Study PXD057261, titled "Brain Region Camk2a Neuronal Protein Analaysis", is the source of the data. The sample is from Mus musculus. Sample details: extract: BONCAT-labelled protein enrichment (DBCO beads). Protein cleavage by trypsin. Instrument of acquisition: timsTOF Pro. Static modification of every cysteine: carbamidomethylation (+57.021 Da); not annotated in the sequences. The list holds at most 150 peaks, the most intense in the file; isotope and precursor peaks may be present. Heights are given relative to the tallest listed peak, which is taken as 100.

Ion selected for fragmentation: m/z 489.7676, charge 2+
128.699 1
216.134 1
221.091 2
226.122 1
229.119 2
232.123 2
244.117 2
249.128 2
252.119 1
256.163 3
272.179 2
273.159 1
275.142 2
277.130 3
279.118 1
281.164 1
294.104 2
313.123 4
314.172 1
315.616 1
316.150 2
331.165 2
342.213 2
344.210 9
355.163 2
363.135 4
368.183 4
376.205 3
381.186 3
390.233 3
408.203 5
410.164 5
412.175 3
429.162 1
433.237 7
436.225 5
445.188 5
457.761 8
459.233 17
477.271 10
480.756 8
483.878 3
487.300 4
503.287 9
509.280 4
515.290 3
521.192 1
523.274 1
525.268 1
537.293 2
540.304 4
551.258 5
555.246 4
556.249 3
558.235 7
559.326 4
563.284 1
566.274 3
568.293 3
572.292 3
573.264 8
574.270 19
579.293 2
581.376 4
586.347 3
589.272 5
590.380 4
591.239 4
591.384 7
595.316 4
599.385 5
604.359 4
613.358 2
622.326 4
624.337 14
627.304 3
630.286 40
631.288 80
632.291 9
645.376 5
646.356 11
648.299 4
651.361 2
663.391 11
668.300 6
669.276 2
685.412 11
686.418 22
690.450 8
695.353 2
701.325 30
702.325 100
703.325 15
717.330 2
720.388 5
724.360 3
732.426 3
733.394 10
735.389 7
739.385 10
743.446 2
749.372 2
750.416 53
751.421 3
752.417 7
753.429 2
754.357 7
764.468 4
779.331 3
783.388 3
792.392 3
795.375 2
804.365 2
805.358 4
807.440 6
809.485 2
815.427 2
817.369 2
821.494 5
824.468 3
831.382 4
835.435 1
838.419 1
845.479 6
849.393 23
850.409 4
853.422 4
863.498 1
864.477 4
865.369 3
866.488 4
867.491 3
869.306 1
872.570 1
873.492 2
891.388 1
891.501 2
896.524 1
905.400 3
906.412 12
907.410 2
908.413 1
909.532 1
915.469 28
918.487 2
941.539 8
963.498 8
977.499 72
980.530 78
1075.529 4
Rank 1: DLSQM(+15.99)LKK (confidence 90%)
PTMs: oxidation on M5 | Monoisotopic mass: 977.5216 Da | Precursor error: -0.9 ppm | Matched intensity: 13% | Bond coverage: 4 of 7 | Protein: Syntaxin-binding protein 1 (Stxbp1, O08599) | Position in protein: 326-333 | Order not shown by the fragments: Q4-M5, L6-K8
Fragment annotation: 663.39 y5, 750.42 y6, 863.50 y7, 229.12 b2, 316.15 b3, 591.24 b5, 599.39 y5-CH4SO, 646.36 y5-NH3, 686.42 y6-CH4SO, 733.39 y6-NH3, 845.48 y7-H2O, 408.20 b7-NH3²⁺, 480.76 p-H2O²⁺, 751.42 y6 M+1